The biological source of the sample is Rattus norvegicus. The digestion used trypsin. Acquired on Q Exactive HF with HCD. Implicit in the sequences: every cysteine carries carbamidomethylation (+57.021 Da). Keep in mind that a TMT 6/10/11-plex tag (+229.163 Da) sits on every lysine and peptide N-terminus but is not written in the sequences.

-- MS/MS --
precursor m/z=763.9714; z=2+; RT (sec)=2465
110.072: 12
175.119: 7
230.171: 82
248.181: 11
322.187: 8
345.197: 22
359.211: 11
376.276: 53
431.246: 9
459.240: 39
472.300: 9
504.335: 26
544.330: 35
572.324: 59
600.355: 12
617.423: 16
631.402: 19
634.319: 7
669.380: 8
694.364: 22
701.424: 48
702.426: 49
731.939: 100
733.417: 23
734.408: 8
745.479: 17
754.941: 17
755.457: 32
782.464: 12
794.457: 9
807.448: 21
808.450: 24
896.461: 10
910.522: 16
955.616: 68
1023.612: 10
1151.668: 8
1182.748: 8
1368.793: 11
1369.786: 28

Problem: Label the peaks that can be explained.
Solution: 230.171: cleaved tag; 345.197: b1; 376.276: y1; 431.246: a2; 459.240: b2; 504.335: y2; 544.330: a3; 572.324: b3; 617.423: y3; 669.380: b4; 745.479: y4; 755.457: parent-17^2; 782.464: b5; 910.522: b6; 955.616: y6; 1023.612: b7; 1151.668: b8; 1182.748: y8

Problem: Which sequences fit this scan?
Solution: DNLPIQIQK
Confidence: 99%

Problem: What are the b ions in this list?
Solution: b1, b2, b3, b4, b5, b6, b7 and b8.

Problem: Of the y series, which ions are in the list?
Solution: y1, y2, y3, y4, y6 and y8.